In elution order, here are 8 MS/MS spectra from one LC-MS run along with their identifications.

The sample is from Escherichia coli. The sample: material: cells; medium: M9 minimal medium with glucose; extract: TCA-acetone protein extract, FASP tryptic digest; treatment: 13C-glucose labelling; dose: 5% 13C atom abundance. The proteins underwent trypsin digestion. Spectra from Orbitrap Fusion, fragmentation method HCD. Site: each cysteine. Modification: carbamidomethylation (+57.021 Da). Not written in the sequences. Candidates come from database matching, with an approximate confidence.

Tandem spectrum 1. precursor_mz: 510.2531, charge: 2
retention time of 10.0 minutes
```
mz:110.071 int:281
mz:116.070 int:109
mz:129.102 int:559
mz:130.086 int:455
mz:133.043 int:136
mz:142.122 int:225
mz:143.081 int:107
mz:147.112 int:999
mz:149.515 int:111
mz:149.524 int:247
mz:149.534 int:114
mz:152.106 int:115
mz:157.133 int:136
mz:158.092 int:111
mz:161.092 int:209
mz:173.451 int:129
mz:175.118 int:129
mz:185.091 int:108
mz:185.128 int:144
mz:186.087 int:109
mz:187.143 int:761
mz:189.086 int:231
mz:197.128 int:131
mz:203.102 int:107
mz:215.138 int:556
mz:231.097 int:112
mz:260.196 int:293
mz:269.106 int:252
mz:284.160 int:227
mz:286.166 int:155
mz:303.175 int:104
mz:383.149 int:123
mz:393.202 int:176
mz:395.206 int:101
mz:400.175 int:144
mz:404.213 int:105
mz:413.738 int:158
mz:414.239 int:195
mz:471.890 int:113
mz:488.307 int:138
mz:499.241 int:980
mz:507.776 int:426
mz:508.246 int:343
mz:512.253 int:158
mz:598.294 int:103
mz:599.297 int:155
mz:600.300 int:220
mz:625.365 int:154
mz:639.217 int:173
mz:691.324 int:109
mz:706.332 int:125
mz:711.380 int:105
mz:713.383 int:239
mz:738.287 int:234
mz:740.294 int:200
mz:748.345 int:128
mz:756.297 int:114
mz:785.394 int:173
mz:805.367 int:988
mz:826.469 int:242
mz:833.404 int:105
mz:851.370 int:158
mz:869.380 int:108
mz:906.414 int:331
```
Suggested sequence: LTGGSAEDAAK (99%)
Observed mass: 1018.492 Da
Fragment matches: 129.102 (y1-18) | 130.086 (y1-17) | 147.112 (y1) | 187.143 (a2) | 197.128 (b2-18) | 215.138 (b2) | 404.213 (y4) | 691.324 (y7) | 748.345 (y8) | 805.367 (y9) | 906.414 (y10)

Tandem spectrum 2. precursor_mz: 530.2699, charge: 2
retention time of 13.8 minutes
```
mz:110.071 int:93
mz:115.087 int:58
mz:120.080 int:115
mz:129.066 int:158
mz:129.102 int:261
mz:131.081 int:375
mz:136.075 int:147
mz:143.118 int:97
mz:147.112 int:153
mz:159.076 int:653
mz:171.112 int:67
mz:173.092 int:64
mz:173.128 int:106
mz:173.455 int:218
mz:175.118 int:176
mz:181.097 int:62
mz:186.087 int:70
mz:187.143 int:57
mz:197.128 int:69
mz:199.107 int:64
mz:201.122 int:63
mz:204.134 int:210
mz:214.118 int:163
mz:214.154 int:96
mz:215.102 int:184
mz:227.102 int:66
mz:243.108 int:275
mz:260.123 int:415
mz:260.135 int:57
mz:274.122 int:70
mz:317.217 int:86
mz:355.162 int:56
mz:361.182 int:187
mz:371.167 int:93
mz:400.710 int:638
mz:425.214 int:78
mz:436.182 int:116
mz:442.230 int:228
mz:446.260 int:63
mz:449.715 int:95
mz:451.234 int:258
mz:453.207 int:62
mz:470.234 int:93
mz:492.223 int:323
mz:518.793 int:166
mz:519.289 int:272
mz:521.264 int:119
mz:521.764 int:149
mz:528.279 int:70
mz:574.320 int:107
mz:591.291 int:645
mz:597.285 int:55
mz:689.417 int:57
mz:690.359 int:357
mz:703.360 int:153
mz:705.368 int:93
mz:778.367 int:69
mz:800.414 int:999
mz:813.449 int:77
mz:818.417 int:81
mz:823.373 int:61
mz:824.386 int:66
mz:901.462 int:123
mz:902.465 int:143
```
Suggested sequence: SATPEQELGK (99%)
Observed mass: 1058.525 Da
Fragment matches: 129.102 (y1-18) | 131.081 (a2) | 143.118 (internal LG-28) | 147.112 (y1) | 159.076 (b2) | 171.112 (internal LG) | 173.092 (internal AT) | 181.097 (internal TP-18) | 199.107 (internal TP) | 204.134 (y2) | 227.102 (internal PE) | 260.123 (b3) | 317.217 (y3) | 355.162 (internal PEQ) | 400.710 (y7^2) | 442.230 (y8-18^2) | 446.260 (y4) | 451.234 (y8^2) | 521.264 (precursor-18^2) | 521.764 (precursor-18^2 M+1) | 574.320 (y5) | 597.285 (internal PEQEL) | 703.360 (y6) | 800.414 (y7) | 901.462 (y8)

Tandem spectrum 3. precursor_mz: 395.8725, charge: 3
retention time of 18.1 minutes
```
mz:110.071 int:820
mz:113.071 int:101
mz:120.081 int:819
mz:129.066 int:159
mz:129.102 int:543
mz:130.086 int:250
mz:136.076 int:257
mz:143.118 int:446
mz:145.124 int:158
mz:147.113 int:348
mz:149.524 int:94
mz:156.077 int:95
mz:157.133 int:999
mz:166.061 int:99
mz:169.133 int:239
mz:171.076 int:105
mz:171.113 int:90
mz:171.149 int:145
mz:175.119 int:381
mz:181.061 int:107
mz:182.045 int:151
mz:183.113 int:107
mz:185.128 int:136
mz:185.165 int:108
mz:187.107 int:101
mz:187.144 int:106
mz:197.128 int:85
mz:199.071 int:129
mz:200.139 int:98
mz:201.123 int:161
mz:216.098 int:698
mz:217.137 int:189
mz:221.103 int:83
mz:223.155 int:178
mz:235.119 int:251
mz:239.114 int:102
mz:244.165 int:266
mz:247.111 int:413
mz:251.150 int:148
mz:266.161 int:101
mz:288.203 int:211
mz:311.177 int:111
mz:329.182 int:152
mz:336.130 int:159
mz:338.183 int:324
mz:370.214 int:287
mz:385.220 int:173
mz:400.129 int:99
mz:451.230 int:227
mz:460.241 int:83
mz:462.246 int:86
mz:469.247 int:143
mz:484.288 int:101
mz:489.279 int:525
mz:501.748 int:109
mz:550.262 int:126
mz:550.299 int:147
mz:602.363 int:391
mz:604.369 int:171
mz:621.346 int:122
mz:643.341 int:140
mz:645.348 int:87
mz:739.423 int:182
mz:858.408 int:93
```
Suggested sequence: AIDM[+15.9949]HISNLR (99%)
Observed mass: 1184.596 Da
Fragment matches: 110.071 (H immonium) | 157.133 (a2) | 175.119 (y1) | 185.128 (b2) | 288.203 (y2) | 338.183 (internal HIS) | 370.214 (y6^2) | 385.220 (y3-17) | 400.129 (internal DM[+15.9949]H) | 489.279 (y4) | 602.363 (y5) | 739.423 (y6)

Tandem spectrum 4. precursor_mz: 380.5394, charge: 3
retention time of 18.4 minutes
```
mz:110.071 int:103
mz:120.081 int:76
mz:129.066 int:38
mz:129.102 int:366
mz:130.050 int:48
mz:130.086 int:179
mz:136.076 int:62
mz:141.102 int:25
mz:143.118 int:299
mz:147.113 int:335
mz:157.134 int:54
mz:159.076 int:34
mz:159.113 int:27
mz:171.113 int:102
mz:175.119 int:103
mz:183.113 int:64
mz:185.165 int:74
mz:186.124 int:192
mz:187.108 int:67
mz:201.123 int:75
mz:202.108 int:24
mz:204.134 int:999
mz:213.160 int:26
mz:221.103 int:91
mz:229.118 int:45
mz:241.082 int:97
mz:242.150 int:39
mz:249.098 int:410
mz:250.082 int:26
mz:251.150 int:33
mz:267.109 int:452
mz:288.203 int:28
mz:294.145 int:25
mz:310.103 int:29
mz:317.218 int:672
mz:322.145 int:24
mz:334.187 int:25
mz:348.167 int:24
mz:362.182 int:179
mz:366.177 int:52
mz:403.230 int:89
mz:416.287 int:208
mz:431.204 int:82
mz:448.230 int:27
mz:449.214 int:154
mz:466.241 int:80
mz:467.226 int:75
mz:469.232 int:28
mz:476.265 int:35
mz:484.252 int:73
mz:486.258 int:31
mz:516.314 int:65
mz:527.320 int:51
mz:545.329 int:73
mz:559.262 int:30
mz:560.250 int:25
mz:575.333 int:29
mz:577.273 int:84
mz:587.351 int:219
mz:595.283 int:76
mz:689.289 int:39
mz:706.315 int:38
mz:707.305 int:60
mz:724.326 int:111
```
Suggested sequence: EHLSQEVLGK (99%)
Observed mass: 1138.596 Da
Fragment matches: 110.071 (H immonium) | 129.102 (y1-18) | 130.086 (y1-17) | 143.118 (internal LG-28) | 147.113 (y1) | 159.113 (y3^2) | 171.113 (internal LG) | 183.113 (internal LS-18) | 185.165 (internal VL-28) | 186.124 (y2-18) | 187.108 (y2-17) | 201.123 (internal LS) | 204.134 (y2) | 213.160 (internal VL) | 229.118 (internal EV) | 249.098 (b2-18) | 251.150 (internal HL) | 267.109 (b2) | 317.218 (y3) | 362.182 (b3-18) | 416.287 (y4) | 449.214 (b4-18) | 466.241 (internal HLSQ) | 467.226 (b4) | 527.320 (y5-18) | 545.329 (y5) | 577.273 (b5-18) | 595.283 (b5) | 706.315 (b6-18) | 707.305 (b6-17) | 724.326 (b6)

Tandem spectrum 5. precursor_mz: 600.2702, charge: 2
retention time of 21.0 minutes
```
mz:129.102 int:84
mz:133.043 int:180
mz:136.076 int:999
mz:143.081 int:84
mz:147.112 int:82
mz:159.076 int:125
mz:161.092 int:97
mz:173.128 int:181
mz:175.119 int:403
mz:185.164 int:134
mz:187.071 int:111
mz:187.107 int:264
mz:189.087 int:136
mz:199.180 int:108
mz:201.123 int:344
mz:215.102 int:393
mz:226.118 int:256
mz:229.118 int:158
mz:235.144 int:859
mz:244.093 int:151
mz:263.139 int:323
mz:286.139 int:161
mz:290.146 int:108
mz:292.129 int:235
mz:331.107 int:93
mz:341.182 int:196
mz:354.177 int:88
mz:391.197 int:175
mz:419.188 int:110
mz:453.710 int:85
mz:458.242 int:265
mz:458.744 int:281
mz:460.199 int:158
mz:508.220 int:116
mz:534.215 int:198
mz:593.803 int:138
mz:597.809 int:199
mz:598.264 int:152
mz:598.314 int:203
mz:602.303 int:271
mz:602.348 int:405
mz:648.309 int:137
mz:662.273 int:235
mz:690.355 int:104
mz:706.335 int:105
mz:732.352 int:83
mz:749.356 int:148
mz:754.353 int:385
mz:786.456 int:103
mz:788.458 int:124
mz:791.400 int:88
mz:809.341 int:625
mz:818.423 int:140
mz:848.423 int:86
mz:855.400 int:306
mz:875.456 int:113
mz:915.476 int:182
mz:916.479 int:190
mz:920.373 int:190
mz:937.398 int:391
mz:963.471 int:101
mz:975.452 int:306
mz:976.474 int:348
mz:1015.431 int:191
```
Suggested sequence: VYQFQDEDR (99%)
Observed mass: 1198.526 Da
Fragment matches: 136.076 (Y immonium) | 175.119 (y1) | 235.144 (a2) | 263.139 (b2) | 290.146 (y2) | 391.197 (b3) | 419.188 (y3) | 460.199 (y7-18^2) | 534.215 (y4) | 648.309 (b5-18) | 662.273 (y5) | 809.341 (y6) | 920.373 (y7-17) | 937.398 (y7)

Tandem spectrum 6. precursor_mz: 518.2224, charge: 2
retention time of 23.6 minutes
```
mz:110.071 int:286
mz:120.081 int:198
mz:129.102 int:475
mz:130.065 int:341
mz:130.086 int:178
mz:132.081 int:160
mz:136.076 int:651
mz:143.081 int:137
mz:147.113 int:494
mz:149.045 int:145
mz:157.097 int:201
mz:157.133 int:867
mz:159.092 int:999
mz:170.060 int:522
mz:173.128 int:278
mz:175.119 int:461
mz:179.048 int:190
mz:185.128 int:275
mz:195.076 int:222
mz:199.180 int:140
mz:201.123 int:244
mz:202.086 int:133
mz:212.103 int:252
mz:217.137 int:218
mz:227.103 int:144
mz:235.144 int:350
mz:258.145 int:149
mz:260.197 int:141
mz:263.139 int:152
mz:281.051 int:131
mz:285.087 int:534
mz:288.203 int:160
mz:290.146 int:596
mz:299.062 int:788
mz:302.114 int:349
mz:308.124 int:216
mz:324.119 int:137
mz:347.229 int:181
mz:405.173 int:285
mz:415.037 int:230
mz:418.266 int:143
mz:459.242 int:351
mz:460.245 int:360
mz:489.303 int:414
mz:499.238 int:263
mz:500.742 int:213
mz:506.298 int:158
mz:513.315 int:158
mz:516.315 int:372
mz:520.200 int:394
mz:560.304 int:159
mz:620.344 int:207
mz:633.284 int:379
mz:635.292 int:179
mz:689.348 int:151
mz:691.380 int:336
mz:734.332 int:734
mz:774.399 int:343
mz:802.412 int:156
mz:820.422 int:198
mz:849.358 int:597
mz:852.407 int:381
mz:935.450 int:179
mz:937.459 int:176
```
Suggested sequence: WDTLDDDR (99%)
Observed mass: 1034.430 Da
Fragment matches: 159.092 (W immonium) | 175.119 (y1) | 290.146 (y2) | 302.114 (b2) | 405.173 (y3) | 520.200 (y4) | 633.284 (y5) | 734.332 (y6) | 849.358 (y7)

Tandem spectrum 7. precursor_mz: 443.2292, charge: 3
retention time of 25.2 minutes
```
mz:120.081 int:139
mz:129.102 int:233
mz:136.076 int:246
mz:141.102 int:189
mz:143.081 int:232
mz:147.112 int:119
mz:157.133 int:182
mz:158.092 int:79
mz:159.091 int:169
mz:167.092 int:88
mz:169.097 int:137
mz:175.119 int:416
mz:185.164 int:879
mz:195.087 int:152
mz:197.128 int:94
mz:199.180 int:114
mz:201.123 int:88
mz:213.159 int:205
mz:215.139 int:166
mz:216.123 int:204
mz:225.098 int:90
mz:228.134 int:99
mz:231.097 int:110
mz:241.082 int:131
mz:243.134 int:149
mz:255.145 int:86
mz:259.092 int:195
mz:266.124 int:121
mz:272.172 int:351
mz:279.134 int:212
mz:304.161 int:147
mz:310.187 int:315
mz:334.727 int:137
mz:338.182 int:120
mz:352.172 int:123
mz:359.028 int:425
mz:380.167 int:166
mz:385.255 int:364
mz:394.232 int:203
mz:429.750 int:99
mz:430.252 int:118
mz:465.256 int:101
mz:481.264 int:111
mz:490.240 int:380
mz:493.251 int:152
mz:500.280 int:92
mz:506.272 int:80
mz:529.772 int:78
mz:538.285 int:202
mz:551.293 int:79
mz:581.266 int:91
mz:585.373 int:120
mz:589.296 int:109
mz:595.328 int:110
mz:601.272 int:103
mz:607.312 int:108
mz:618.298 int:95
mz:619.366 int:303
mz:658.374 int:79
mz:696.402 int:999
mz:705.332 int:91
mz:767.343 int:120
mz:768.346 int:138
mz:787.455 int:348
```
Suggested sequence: ISHVSVSQWER (99%)
Observed mass: 1326.666 Da
Fragment matches: 158.092 (y1-17) | 159.091 (W immonium) | 175.119 (y1) | 201.123 (b2) | 304.161 (y2) | 310.187 (a3) | 338.182 (b3) | 490.240 (y3) | 506.272 (b5-18) | 601.272 (y4-17) | 618.298 (y4) | 705.332 (y5)

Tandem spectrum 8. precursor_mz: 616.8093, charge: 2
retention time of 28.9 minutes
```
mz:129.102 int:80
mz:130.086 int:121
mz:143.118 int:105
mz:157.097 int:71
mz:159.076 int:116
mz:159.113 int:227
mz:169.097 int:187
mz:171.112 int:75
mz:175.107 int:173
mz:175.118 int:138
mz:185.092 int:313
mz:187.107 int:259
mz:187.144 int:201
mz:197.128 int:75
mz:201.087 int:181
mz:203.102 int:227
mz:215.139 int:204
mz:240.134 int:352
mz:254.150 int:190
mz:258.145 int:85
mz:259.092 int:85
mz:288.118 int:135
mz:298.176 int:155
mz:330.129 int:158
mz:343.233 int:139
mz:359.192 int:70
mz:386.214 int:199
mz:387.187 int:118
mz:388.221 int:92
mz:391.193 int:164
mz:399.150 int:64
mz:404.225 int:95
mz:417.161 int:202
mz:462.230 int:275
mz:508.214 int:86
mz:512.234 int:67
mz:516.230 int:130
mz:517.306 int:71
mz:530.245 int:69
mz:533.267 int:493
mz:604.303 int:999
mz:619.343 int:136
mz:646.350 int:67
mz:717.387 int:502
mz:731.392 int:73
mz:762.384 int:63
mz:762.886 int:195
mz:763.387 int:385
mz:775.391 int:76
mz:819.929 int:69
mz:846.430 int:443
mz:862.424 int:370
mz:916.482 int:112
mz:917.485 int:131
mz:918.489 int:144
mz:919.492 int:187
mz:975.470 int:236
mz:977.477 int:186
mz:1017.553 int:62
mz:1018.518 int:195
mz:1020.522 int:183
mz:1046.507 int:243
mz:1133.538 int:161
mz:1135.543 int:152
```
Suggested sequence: VSAEEIAAASER (99%)
Observed mass: 1231.604 Da
Fragment matches: 159.076 (internal SA) | 159.113 (a2) | 169.097 (b2-18) | 175.118 (y1) | 187.107 (b2) | 201.087 (internal AE) | 240.134 (b3-18) | 258.145 (b3) | 259.092 (internal EE) | 288.118 (internal SAE) | 330.129 (internal AEE) | 359.192 (a4) | 387.187 (b4) | 391.193 (y3) | 417.161 (internal SAEE) | 462.230 (y4) | 516.230 (b5) | 533.267 (y5) | 604.303 (y6) | 717.387 (y7) | 846.430 (y8) | 975.470 (y9) | 1046.507 (y10) | 1133.538 (y11)